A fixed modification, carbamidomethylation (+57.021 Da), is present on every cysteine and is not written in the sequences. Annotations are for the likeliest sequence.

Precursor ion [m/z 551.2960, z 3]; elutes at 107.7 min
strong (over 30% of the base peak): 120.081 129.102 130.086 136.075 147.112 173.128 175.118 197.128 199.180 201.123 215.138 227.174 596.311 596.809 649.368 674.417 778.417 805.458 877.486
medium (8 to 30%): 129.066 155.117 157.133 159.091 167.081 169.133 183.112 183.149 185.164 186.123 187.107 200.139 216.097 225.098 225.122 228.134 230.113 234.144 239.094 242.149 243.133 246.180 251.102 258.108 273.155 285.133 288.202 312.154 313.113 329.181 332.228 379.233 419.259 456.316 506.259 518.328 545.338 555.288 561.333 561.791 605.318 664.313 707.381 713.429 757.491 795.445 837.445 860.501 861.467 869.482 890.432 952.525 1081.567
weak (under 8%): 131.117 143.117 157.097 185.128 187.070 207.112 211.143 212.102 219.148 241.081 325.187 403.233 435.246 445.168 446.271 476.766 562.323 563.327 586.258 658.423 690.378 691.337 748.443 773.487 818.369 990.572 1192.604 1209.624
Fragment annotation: 147.112 y1; 332.228 y3; 419.259 y4; 518.328 y5; 649.368 y6; 325.187 y6^2; 748.443 y7; 805.458 y8; 403.233 y8^2; 952.525 y9; 476.766 y9^2; 1081.567 y10; 1209.624 y11; 605.318 y11^2; 243.133 b2; 129.102 y1-18; 130.086 y1-17; 1192.604 y11-17; 596.311 y11-18^2; 225.122 b2-18; 312.154 b3-18; 215.138 a2; 273.155 internal-SGK; 329.181 internal-SIQ; 120.081 imm F; 596.809 y11-18^2 isotope
Assignment: EISIQEFGVMVSGKK - almost certain
Mods: none
Monoisotopic mass: 1650.8651 Da
Precursor mass error: +0.7 ppm
Intensity explained: 40%
Cleavages seen: 11 of 14
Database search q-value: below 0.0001
From protein: Periplakin (PPL, A0A671V0I1)

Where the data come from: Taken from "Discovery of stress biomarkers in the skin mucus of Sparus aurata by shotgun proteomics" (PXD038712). Species of origin: Sparus aurata. Experimental condition: material: skin mucus; treatment: hypoxia. The peptides result from digestion with trypsin. Tandem mass spectra were obtained on Q Exactive.